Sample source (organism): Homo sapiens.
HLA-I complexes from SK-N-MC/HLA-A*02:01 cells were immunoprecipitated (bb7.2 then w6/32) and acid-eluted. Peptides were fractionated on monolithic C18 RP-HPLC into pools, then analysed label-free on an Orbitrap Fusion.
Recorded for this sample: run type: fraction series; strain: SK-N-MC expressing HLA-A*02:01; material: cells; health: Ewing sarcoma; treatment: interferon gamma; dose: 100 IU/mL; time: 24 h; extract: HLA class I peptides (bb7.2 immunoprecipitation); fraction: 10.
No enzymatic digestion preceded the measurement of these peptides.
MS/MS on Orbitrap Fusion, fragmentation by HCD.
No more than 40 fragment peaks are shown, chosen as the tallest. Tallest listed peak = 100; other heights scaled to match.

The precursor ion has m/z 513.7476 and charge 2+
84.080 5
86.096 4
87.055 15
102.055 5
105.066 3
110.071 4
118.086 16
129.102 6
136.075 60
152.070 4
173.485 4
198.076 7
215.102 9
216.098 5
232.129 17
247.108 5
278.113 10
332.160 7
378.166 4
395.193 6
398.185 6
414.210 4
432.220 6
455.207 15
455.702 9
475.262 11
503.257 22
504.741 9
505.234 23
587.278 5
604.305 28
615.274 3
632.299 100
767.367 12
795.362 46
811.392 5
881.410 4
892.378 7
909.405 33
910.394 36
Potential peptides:
  RTSSAEYNV (99%)
Modifications: none | Elemental formula: C42H67N13O17 | Share of listed intensity explained: 81% | Bonds covered: 5 of 8 | Source protein: Fatty acid synthase (FASN, P49327) | Residues: 728-736
Assignments: imm N = 87.055; imm E = 102.055; y(1) = 118.086; imm Y = 136.075; y(2)-17 = 215.102; y(2) = 232.129; int. YN = 278.113; y(3)-17 = 378.166; y(3) = 395.193; b(7)^2 = 398.185; b(4)-18 = 414.210; b(4) = 432.220; b(8)^2 = 455.207; a(5) = 475.262; b(5) = 503.257; precursor-18^2 = 504.741; precursor-17^2 = 505.234; a(6) = 604.305; b(6)-17 = 615.274; b(6) = 632.299; a(7) = 767.367; b(7) = 795.362; a(8) = 881.410; b(8)-17 = 892.378; b(8) = 909.405